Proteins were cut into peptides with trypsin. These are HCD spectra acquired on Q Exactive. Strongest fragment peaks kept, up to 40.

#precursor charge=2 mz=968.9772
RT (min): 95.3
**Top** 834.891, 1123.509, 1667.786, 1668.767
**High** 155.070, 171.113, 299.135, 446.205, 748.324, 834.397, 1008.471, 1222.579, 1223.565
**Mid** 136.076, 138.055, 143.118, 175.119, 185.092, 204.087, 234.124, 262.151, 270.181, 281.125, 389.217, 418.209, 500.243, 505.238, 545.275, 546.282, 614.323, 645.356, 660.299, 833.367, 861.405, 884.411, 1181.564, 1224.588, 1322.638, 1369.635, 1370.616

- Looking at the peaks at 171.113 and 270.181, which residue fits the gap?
  Here the gap is 99.068, a match for valine (V) with its residue mass of 99.068.

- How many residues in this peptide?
  The peptide has 17 residues.

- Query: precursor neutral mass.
  Subtract 1.00728 from the m/z and multiply the result by 2: 1935.940 Da.

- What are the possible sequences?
  1. GLVPSNFVDFIQDNESR [confident]

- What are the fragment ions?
  175.119 → y1
262.151 → y2
505.238 → y4
748.324 → y6
861.405 → y7
1008.471 → y8
1123.509 → y9
1222.579 → y10
1369.635 → y11
1667.786 → y14
834.397 → y14^2
171.113 → b2
270.181 → b3
143.118 → a2
185.092 → int PS
281.125 → int PSN-H2O
299.135 → int PSN
389.217 → int FIQ
446.205 → int PSNF
545.275 → int PSNFV
660.299 → int PSNFVD

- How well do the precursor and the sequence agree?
  From the calculated m/z, 968.9736, an error of +3.7 ppm follows.

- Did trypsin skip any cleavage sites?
  None.